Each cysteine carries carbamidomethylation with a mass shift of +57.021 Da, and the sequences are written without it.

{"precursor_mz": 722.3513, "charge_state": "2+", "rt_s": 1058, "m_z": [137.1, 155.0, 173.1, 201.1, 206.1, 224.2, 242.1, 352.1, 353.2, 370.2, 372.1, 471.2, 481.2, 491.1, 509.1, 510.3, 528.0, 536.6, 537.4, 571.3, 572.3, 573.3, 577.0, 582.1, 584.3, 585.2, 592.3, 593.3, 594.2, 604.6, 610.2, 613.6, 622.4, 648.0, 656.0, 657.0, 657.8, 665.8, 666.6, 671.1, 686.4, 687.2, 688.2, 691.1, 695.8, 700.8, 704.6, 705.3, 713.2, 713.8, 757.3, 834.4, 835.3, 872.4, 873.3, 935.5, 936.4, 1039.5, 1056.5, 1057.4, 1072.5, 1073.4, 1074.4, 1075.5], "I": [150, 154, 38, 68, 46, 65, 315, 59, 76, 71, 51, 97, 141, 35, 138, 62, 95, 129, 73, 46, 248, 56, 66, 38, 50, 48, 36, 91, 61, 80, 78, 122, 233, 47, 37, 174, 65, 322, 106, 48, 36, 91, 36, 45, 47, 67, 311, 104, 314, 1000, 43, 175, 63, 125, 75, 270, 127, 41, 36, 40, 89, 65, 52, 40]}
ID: LSGNHTFDTTQSK(+8.01) - 0.99
Modified residues: a heavy SILAC label on K13 | Elemental formula: C54[13C]6H94N16[15N]2O23 | Explained intensity: 63% | Backbone bonds with an ion: 11 of 12 | Protein's organism: Saccharomyces cerevisiae | Neutral mass: 1442.688 Da | Order not fixed by the main ion series: G3-N4
Fragment annotation:
- 155.0: y(1)
- 242.1: y(2)
- 370.2: y(3)
- 471.2: y(4)
- 572.3: y(5)
- 687.2: y(6)
- 834.4: y(7)
- 935.5: y(8)
- 1072.5: y(9)
- 536.6: y(9)^2+
- 622.4: y(11)^2+
- 665.8: y(12)^2+
- 201.1: b(2)
- 372.1: b(4)
- 509.1: b(5)
- 610.2: b(6)
- 757.3: b(7)
- 872.4: b(8)
- 137.1: y(1)-H2O
- 224.2: y(2)-H2O
- 352.1: y(3)-H2O
- 353.2: y(3)-NH3
- 528.0: y(9)-H2O^2+
- 657.0: y(12)-H2O^2+
- 491.1: b(5)-H2O
- 592.3: b(6)-H2O
- 593.3: b(6)-NH3
- 1056.5: b(10)-H2O
- 1057.4: b(10)-NH3
- 173.1: a(2)
- 481.2: a(5)
- 713.2: precursor-H2O^2+
- 510.3: b(5) M+1
- 573.3: y(5) M+1
- 688.2: y(6) M+1
- 835.3: y(7) M+1
- 873.3: b(8) M+1
- 936.4: y(8) M+1
- 1073.4: y(9) M+1

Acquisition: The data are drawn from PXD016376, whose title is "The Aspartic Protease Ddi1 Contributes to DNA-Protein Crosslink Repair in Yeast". Source species: Saccharomyces cerevisiae. Experimental condition: material: chromatin fraction. enzyme=trypsin. MS2 spectra: HCD, acquired on Orbitrap Fusion. Fragment tolerance: 0.5 m/z.